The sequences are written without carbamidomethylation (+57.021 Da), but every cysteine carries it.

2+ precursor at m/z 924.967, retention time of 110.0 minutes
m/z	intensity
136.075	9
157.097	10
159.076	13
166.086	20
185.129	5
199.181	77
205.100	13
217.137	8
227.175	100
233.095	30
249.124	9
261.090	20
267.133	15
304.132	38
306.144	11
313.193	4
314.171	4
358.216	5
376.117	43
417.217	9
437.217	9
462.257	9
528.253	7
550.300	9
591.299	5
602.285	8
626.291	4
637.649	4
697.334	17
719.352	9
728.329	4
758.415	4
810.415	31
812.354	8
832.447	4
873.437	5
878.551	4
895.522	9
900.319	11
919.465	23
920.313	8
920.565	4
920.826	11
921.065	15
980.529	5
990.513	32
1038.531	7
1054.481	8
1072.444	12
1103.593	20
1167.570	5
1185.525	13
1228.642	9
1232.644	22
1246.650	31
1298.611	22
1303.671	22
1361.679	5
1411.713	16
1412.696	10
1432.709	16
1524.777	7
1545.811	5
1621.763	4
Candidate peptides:
* TMALEAEIASLQESLDK, 99%
Modifications: none; Calculated mass: 1847.9186 Da; Explained intensity: 29%; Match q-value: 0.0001; Neutral mass: 1847.919 Da; Residues whose order the peaks leave open: T1-M2, S14-K17
Assigned peaks:
205.10 a2
233.10 b2
304.13 b3
314.17 int ALE
417.22 b4
462.26 y4
528.25 b5-H2O
591.30 y5
719.35 y6
728.33 b7-H2O
832.45 y7
919.47 y8
990.51 y9
1103.59 y10
1232.64 y11
1303.67 y12
1432.71 y13
1545.81 y14

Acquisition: Sample source (organism): Giardia lamblia ATCC 50803. Sample details: material: trophozoite cells; medium: TYI-S-33; strain: WB-C6; genotype: parental, metronidazole sensitive. Protein digestion was performed with trypsin. Fragment spectra were generated by HCD and measured on Q Exactive Plus.